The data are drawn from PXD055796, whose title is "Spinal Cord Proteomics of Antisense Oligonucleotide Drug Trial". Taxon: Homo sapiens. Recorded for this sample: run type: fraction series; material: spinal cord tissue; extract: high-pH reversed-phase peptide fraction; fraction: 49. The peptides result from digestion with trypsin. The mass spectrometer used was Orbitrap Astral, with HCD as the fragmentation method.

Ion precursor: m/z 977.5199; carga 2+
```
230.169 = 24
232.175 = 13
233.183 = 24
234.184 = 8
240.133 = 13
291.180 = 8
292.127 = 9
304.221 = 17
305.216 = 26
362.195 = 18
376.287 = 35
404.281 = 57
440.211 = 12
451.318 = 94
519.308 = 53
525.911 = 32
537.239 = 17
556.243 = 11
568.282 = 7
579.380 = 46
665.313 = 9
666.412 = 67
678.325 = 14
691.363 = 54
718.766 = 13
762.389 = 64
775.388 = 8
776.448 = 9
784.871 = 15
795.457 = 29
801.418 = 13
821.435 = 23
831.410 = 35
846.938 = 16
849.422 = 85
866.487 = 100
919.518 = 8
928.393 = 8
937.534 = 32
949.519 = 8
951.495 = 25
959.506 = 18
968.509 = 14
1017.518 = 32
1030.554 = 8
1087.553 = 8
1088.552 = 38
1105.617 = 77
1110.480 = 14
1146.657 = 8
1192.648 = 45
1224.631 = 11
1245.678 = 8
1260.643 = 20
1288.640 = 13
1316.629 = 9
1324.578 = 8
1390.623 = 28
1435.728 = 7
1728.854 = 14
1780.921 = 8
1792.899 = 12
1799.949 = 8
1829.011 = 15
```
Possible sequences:
1. [+304.2071]-VN[+0.9840]GDASPAAAESGAK[+304.2071], 99%
PTMs: a TMTpro tag on the N-terminus, deamidation on N2 and a TMTpro tag on K15
Molecular formula: C70[13C]14H138N18[15N]4O30
Precursor mass error: -2.4 ppm
Matched intensity: 69%
Cleavages seen: 11 of 14
Source protein: Myristoylated alanine-rich C-kinase substrate (MARCKS, P29966)
Fragment matches: 240.13: PAA internal | 305.22: tag ion | 376.29: a1 | 404.28: b1 | 440.21: PAAAE internal | 451.32: y1 | 519.31: b2 | 579.38: y3 | 666.41: y4 | 691.36: b4 | 762.39: b5 | 795.46: y5 | 821.44: a6 | 831.41: b6-H2O | 849.42: b6 | 866.49: y6 | 919.52: y7-H2O | 937.53: y7 | 968.51: prec-H2O 2+ | 1017.52: b8 | 1088.55: b9 | 1105.62: y9 | 1192.65: y10 | 1245.68: y11-H2O | 1260.64: a11 | 1288.64: b11 | 1435.73: y13